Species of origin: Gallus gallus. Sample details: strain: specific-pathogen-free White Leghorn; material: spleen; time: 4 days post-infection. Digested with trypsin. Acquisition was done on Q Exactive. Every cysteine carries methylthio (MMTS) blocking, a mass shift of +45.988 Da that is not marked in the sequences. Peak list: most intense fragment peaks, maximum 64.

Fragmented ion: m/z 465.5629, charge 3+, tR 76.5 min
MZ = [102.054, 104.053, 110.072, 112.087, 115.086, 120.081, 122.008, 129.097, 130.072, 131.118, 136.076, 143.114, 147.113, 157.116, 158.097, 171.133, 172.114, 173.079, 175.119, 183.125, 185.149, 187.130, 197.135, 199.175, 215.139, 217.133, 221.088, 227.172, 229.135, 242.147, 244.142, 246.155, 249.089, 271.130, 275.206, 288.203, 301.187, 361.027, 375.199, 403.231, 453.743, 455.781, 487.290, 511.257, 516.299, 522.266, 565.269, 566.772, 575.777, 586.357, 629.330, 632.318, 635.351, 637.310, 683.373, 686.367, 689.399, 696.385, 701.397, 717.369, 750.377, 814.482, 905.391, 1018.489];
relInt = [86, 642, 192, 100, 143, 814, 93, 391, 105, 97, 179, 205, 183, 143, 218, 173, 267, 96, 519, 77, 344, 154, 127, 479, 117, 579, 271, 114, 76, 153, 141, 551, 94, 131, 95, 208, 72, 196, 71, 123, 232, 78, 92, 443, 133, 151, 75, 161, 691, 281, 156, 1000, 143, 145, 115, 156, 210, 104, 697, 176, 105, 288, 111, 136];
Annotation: y1 +R 175.119; y2 +A 246.155; y3 +E 375.199; y4 +F 522.266; y5 +L 635.351; y6 +D 750.377; y7^2 +R 453.743; y8^2 +D 511.257; y9^2 +E 575.777; y10^2 +L 632.318; y9-H2O^2 566.772; immonium E 102.054; immonium M 104.053; immonium R-NH3 112.087; immonium F 120.081
Shortlist: {"MLEDRDLFEAR": "99%"}
Molecular formula: C59H95N17O20S; Monoisotopic mass: 1393.6660 Da; Precursor mass error: +0.6 ppm; Matched intensity: 39%; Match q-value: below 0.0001; From protein: Eukaryotic translation initiation factor 3 subunit A (EIF3A, A0A8V0XE72); Protein positions: 753-763; Neutral mass: 1393.667 Da